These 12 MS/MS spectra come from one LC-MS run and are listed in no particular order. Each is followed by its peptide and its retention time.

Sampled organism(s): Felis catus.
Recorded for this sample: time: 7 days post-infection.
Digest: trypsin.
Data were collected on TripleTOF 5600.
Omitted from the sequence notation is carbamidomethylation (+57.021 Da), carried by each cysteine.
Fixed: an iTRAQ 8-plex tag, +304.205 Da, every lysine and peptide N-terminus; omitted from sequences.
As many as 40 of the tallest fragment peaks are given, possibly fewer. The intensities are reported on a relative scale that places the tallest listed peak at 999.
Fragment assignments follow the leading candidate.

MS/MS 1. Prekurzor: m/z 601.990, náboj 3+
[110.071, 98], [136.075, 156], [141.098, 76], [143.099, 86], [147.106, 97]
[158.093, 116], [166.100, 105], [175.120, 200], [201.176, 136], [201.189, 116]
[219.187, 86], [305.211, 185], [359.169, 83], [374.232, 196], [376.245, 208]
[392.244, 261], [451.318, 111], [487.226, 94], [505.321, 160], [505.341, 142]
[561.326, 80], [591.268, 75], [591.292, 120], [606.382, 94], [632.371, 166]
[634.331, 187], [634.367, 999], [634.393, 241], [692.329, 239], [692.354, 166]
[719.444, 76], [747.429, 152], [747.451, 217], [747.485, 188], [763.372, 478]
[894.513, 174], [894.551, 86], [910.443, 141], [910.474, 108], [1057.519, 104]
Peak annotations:
y(1)-NH3 158.09
y(1) 175.12
whole tag 305.21
y(3)-NH3 359.17
b(1) 392.24
y(4)-NH3 487.23
b(2) 505.32
y(5) 591.29
a(3) 606.38
b(3) 634.37
y(6) 692.33
b(4) 747.45
y(7) 763.37
b(5) 894.51
y(8) 910.44
y(9) 1057.52
Best candidate: SLELFFATSQNSR (prob. 0.99)
RT (min): 42.3

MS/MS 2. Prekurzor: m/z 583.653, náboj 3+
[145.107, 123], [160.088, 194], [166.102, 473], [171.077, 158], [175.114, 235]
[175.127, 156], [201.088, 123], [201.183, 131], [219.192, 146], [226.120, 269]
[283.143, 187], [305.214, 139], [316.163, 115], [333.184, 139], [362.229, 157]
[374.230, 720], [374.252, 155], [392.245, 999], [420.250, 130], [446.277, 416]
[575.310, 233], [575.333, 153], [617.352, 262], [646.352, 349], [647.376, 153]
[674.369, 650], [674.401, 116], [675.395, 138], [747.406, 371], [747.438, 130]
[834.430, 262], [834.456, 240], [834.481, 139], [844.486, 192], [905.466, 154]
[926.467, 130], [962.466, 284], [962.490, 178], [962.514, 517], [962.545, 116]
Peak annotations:
int(AE) 201.09
int(PQ) 226.12
whole tag 305.21
y(3)-NH3 316.16
y(3) 333.18
b(1) 392.25
y(4) 446.28
y(5) 575.31
b(3) 617.35
y(6) 646.35
b(4) 674.37
y(7) 747.41
y(8) 834.43
b(6) 844.49
y(9) 905.47
y(10) 962.49
Best candidate: SPQGLGASTAEISAR (prob. 0.99)
RT (min): 21.5

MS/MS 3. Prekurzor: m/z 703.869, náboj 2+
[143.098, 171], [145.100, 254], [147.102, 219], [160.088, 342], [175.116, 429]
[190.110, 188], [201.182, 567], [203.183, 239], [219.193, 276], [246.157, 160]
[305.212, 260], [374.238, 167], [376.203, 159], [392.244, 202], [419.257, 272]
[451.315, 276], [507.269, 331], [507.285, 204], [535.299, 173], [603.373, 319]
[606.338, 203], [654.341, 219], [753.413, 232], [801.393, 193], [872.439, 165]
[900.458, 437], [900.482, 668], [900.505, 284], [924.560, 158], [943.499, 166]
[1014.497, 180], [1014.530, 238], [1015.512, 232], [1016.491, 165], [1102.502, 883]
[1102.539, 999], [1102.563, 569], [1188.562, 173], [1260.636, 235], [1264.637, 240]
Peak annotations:
y(1) 175.12
y(2) 246.16
whole tag 305.21
y(3)-NH3 376.20
b(1) 392.24
b(2) 507.27
y(5) 535.30
y(6) 606.34
b(3) 654.34
y(7) 753.41
b(4) 801.39
b(5) 872.44
y(8) 900.48
b(6) 943.50
b(7) 1014.53
y(9) 1015.51
Best candidate: SDFFAAAFAR (prob. 0.99)
RT (min): 42.2

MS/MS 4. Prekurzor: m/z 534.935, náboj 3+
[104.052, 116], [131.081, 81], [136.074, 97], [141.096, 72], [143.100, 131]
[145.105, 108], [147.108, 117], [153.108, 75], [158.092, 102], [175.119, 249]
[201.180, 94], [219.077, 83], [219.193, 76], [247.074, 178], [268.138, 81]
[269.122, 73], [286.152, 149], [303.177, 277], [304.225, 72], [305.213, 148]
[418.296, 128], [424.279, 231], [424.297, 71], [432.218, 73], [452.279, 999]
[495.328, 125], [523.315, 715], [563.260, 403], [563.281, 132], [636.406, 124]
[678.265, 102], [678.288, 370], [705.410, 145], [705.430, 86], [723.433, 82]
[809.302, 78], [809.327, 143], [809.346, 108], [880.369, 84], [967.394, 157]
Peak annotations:
immonium M 104.05
y(1)-NH3 158.09
y(1) 175.12
int(MD) 247.07
y(2)-NH3 286.15
y(2) 303.18
whole tag 305.21
y(3) 432.22
b(1) 452.28
a(2) 495.33
b(2) 523.32
y(4) 563.26
b(3) 636.41
y(5) 678.29
b(4)-H2O 705.43
b(4) 723.43
y(6) 809.33
y(7) 880.37
y(8) 967.39
Best candidate: FALSAMDMEQR (prob. 0.99)
RT (min): 35.4

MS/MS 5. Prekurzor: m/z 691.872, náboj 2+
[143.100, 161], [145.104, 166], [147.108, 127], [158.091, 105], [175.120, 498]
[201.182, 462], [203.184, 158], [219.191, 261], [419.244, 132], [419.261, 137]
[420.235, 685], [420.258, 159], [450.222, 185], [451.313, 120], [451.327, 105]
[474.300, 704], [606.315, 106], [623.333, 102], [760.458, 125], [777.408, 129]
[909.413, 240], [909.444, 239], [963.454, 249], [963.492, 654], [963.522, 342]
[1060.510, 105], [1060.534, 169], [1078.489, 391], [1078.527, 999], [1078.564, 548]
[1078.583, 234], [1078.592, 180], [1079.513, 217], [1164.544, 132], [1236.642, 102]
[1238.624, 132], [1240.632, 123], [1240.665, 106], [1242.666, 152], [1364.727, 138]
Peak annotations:
y(1)-NH3 158.09
y(1) 175.12
b(1) 420.24
y(4) 474.30
b(2) 606.32
y(7) 777.41
b(5) 909.41
y(8) 963.49
Best candidate: DWTSDVSLR (prob. 0.90)
RT (min): 27.9

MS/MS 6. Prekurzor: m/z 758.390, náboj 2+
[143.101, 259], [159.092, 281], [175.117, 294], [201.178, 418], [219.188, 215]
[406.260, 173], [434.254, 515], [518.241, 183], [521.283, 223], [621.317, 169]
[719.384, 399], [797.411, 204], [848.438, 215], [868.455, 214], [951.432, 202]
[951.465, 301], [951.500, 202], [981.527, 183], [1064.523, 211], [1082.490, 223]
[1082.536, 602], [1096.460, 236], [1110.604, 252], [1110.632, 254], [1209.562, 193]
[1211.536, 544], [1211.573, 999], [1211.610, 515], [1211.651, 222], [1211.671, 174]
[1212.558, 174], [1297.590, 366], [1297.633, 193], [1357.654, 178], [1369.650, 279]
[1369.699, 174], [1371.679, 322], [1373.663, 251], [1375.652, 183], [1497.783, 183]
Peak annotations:
immonium W 159.09
y(1) 175.12
a(1) 406.26
b(1) 434.25
y(4)-NH3 518.24
b(2) 521.28
y(6) 719.38
b(4) 797.41
y(7) 848.44
b(6) 981.53
y(9)-H2O 1064.52
y(9) 1082.54
Best candidate: ESFEAISSWR (prob. 0.99)
RT (min): 34.4

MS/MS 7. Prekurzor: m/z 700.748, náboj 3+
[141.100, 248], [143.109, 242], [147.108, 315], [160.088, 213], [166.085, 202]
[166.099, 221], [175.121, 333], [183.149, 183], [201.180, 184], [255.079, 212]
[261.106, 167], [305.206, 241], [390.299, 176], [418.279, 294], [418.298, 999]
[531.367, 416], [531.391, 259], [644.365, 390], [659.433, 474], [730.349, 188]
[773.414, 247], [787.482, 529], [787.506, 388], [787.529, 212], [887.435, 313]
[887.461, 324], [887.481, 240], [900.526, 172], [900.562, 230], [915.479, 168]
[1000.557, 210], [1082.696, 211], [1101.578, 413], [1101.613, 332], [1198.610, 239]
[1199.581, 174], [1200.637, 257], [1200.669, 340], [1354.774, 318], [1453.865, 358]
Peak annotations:
y(1) 175.12
a(1) 390.30
b(1) 418.30
b(2) 531.39
y(6) 644.37
b(3) 659.43
y(7) 773.41
b(4) 787.51
y(8) 887.46
y(9) 1000.56
b(7)-H2O 1082.70
y(10) 1101.58
y(11) 1200.67
Best candidate: ILQQLVTLNEGIEAVR (prob. 0.99)
RT (min): 55.0

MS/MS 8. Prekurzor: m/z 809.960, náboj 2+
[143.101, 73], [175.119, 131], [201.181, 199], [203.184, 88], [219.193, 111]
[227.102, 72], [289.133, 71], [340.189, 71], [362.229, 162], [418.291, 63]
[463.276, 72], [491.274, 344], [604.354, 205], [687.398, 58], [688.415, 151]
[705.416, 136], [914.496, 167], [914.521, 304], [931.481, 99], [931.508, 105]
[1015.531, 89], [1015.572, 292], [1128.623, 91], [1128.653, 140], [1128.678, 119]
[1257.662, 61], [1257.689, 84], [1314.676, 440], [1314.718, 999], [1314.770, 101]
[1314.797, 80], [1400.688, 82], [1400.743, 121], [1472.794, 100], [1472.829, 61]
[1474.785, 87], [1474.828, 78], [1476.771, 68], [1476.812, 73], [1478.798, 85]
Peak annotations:
y(1) 175.12
y(2)-NH3 289.13
int(PEL) 340.19
b(1) 362.23
a(2) 463.28
b(2) 491.27
b(3) 604.35
b(4)-H2O 687.40
y(6) 688.42
b(4) 705.42
y(8) 914.52
b(6) 931.51
y(9) 1015.57
y(10) 1128.65
y(11) 1257.69
Best candidate: GEITPELLGVMR (prob. 0.99)
RT (min): 40.0

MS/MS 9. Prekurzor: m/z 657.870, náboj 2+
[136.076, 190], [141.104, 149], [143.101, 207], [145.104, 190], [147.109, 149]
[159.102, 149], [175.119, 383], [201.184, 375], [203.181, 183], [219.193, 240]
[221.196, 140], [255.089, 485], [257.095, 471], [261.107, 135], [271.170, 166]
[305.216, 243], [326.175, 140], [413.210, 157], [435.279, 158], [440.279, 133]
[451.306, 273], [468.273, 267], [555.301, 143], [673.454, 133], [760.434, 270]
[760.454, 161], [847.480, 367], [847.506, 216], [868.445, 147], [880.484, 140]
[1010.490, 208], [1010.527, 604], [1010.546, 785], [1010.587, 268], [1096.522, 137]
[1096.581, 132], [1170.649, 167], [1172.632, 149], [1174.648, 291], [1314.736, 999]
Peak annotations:
immonium Y 136.08
y(1) 175.12
y(3) 435.28
a(1) 440.28
b(1) 468.27
b(2) 555.30
y(6) 760.43
y(7) 847.48
b(5) 880.48
prec 1314.74
Best candidate: YSPVEFLR (prob. 0.98)
RT (min): 35.8

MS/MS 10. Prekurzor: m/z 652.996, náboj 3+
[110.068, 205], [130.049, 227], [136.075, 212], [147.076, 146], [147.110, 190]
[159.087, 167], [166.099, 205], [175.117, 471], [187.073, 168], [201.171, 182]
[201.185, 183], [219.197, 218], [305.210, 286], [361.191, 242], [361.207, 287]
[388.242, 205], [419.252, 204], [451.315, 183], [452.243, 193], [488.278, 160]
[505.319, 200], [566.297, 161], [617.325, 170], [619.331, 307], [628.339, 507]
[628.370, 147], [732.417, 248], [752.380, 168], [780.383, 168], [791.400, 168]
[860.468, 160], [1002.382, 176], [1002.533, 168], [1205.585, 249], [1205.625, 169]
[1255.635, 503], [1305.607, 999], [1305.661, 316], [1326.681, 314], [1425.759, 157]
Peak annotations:
immonium Y 136.08
y(1) 175.12
whole tag 305.21
b(1) 452.24
y(4) 488.28
b(2) 566.30
y(5) 617.33
b(4) 752.38
y(6) 780.38
y(10) 1205.59
Best candidate: M[Oxidation]NVSPDVNYEELAR (prob. 0.99)
RT (min): 27.0

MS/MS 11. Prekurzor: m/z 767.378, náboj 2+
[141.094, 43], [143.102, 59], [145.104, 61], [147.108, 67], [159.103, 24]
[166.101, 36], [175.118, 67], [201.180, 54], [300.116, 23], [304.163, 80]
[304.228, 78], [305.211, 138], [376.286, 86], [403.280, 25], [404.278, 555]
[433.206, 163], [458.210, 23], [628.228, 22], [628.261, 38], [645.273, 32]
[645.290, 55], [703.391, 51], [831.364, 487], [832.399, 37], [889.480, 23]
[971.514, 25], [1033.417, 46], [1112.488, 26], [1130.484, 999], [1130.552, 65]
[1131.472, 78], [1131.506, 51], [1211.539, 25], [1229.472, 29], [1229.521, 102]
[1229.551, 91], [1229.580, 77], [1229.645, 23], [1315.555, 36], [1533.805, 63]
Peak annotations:
y(1) 175.12
y(2) 304.16
whole tag 305.21
a(1) 376.29
b(1) 404.28
y(3) 433.21
y(5)-NH3 628.26
y(5) 645.29
b(4) 703.39
y(6) 831.36
b(5) 889.48
y(8) 1033.42
y(9) 1130.48
Best candidate: VPSDWPDEER (prob. 0.99)
RT (min): 25.0

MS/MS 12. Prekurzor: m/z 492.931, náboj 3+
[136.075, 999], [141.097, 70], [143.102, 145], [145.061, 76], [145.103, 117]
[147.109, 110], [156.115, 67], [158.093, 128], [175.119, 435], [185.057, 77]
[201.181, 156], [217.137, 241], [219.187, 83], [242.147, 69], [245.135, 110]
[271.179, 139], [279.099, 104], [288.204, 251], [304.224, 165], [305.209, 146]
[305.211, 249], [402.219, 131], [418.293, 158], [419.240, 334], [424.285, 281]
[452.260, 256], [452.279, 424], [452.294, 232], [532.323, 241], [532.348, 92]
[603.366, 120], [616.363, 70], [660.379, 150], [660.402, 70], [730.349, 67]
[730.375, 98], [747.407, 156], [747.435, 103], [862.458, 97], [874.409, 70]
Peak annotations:
immonium Y 136.08
int(SG) 145.06
y(1)-NH3 158.09
y(1) 175.12
int(GAI) 242.15
y(2)-NH3 271.18
int(YD) 279.10
y(2) 288.20
whole tag 305.21
y(3)-NH3 402.22
y(3) 419.24
a(1) 424.29
b(1) 452.28
y(4) 532.32
y(5) 603.37
y(6) 660.38
b(3) 730.38
y(7) 747.41
y(8) 862.46
b(5) 874.41
Best candidate: FYDSGAIMLR (prob. 0.99)
RT (min): 36.6